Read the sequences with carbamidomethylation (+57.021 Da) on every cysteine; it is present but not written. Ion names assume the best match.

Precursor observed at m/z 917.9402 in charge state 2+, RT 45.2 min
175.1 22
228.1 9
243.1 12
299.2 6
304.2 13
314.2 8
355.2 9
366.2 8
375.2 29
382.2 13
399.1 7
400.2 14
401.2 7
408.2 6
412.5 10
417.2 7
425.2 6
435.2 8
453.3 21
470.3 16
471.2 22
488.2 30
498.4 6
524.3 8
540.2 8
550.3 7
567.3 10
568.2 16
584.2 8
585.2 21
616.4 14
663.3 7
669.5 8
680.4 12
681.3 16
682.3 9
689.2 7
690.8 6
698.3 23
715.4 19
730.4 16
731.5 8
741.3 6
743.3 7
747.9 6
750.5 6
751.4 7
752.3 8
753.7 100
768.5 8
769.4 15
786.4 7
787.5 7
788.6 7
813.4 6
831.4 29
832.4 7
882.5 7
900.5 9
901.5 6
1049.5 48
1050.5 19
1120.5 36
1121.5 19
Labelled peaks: 304.2 y2; 375.2 y3; 616.4 y5; 730.4 y6; 831.4 y7; 1049.5 y9; 1120.5 y10; 417.2 b5; 715.4 b8; 786.4 b9; 813.4 y7-H2O; 228.1 b3-H2O; 399.1 b5-H2O; 400.2 b5-NH3; 584.2 b7-H2O; 585.2 b7-NH3; 698.3 b8-NH3; 769.4 b9-NH3; 175.1 b2 or y1; 470.3 y4-H2O or b6-H2O; 471.2 b6-NH3 or y4-NH3; 488.2 b6 or y4; 900.5 y8-H2O or b10-NH3; 731.5 y6 M+1; 832.4 y7 M+1; 1050.5 y9 M+1; 1121.5 y10 M+1
Rank 1: SSAGNANLAMSTNQLAER
Chance of being right: 99%
Monoisotopic mass: 1833.8639 Da
Mass error: +1.0 ppm
Intensity explained: 54%
Backbone bonds with an ion: 8 of 17
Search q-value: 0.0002
From protein: M14-type cytosolic carboxypeptidase (N4G62_14680, A0ABU5LU83)
Measured neutral mass: 1833.866 Da

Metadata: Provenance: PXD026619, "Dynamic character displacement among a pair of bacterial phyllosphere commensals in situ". Species in the dataset: Rhizobium sp. Leaf68 and Sphingomonas sp. Leaf257. Two leaf commensal bacteria, Sphingomonas Leaf257 and Rhizobium Leaf68, were recovered from Arabidopsis phyllosphere after mono- or co-colonization and their proteomes compared. Growth on agar served as a reference to in planta conditions. The aim was to test whether co-occurrence shifts proteome allocation. Cleavage enzyme: trypsin. Fragmentation was carried out by HCD, with Orbitrap Fusion as the instrument. Low-resolution MS/MS; allow 0.5 m/z on fragment masses.